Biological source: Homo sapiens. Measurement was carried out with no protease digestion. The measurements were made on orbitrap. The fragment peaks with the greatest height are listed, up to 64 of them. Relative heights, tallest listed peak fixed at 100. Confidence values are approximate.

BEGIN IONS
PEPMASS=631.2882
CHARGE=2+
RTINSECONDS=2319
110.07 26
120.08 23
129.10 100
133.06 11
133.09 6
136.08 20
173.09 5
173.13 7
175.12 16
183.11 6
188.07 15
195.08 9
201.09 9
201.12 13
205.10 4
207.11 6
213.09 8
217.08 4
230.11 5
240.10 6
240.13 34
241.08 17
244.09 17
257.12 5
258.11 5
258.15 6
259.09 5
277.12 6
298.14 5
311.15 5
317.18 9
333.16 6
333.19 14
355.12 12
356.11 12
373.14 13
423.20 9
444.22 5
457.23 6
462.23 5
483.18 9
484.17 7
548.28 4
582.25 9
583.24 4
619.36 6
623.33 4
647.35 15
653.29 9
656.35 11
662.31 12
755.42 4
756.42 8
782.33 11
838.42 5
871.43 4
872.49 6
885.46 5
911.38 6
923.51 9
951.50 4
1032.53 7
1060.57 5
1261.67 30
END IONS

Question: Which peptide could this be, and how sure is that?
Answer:
#1 QEDQVAEEKW 99%

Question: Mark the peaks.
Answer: 205.10 = y1 +W, 333.19 = y2 +K, 462.23 = y3 +E, 662.31 = y5 +AE, 258.11 = b2 +QE, 373.14 = b3 +D, 444.22 = y3-H2O, 871.43 = y7-H2O, 240.10 = b2-H2O, 241.08 = b2-NH3, 355.12 = b3-H2O, 356.11 = b3-NH3, 483.18 = b4-H2O, 484.17 = b4-NH3, 582.25 = b5-H2O, 583.24 = b5-NH3, 653.29 = b6-H2O, 782.33 = b7-H2O, 911.38 = b8-H2O, 230.11 = a2

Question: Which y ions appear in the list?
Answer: y1, y2, y3 and y5.

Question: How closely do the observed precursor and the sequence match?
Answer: The deviation from the calculated m/z of 631.2884 is -0.3 ppm.